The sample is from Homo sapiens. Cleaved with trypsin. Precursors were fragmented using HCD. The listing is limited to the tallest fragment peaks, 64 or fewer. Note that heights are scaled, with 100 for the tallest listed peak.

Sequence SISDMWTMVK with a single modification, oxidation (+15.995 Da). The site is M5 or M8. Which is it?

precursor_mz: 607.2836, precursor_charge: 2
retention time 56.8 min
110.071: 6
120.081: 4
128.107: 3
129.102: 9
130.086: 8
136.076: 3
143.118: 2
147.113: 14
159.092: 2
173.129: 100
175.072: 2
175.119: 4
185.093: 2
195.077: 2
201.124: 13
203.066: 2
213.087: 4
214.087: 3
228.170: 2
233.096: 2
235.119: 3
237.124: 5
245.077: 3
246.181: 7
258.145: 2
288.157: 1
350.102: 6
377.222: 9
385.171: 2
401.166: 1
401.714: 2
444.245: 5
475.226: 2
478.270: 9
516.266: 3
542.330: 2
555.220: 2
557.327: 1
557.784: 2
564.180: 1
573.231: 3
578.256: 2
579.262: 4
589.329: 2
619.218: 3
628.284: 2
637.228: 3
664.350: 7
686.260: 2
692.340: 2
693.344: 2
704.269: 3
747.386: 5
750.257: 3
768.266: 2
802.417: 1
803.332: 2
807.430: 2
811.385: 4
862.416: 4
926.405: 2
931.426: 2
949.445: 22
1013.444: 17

The modification is assigned to M5: SISDM(+15.99)WTMVK. The evidence from y_3+ at 377.222, y_4+ at 478.270 and y_5+ at 664.350 fits M5 and not M8.

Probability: 99%
Ion assignments: 129.102 is y_1-H2O+, 130.086 is y_1-NH3+, 147.113 is y_1+, 159.092 is imm. W, 173.129 is a_2+, 175.072 is int(SD-CO), 201.124 is b_2+, 203.066 is int(SD), 228.170 is y_2-H2O+, 233.096 is int(TM), 246.181 is y_2+, 288.157 is b_3+, 350.102 is int(SDM(+15.99)), 377.222 is y_3+, 385.171 is b_4-H2O+, 478.270 is y_4+, 664.350 is y_5+, 747.386 is y_6-CH4SO+, 811.385 is y_6+, 862.416 is y_7-CH4SO+, 926.405 is y_7+, 949.445 is y_8-CH4SO+, 1013.444 is y_8+